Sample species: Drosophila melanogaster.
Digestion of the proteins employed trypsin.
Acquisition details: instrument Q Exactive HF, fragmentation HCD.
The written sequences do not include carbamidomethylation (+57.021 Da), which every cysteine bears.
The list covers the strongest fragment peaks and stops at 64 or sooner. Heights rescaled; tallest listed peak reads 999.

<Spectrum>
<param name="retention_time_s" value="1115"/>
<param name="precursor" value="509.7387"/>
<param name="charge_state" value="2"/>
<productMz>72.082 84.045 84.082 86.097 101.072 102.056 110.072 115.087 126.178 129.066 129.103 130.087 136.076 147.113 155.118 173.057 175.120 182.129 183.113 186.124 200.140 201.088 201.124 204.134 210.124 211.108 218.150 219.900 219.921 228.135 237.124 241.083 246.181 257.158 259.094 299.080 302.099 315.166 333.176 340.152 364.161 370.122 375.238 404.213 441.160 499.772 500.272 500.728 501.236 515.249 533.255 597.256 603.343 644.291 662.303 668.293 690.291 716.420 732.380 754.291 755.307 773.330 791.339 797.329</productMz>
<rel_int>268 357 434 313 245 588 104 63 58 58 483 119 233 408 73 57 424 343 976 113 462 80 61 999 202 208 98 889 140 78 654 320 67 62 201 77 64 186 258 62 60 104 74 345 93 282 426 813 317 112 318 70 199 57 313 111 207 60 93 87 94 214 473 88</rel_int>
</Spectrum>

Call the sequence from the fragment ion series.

Charge 2+ and m/z 509.7387 put the neutral mass of the precursor at 1017.463 Da.

y series, read from the C-terminus, beginning at water plus a proton (19.018):
y1 147.113: +128.095 = K
y2 204.134: +57.021 = G
y3 333.176: +129.042 = E
y4 404.213: +71.037 = A
y5 533.255: +129.042 = E
y6 662.303: +129.048 = E
y7 791.339: +129.036 = E
From the end of the y ladder to the whole peptide (MH+): 227.13 = maybe A + R, or L/I + N, or Q + V; order not shown

So far the sequence reads (227.13 Da)EEEAEGK, with masses in place of the unread parts.

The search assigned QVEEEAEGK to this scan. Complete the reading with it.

QV accounts for the 227.13 gap (calc. 227.127).
The whole peptide comes to 1017.461 Da, against 1017.463 measured.

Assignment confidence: almost certain
Fragment matches: 204.134 y2, 500.728 parent-H2O 2+, 102.056 Imm-E, 129.103 y1-H2O, 791.339 y7, 200.140 a2, 84.082 Imm-K-NH3, 147.113 y1, 84.045 Imm-E-H2O, 404.213 y4, 241.083 int(EE-H2O), 533.255 y5, 662.303 y6, 72.082 Imm-V, 333.176 y3, 101.072 a1, 773.330 y7-H2O, 211.108 b2-NH3, 210.124 b2-H2O, 259.094 int(EE), 315.166 y3-H2O, 130.087 y1-NH3, 186.124 y2-H2O, 515.249 y5-H2O, 668.293 b6-H2O, 797.329 b7-H2O, 201.088 int(EA), 228.135 b2, 597.256 b5-H2O, 340.152 b3-NH3, 644.291 y6-H2O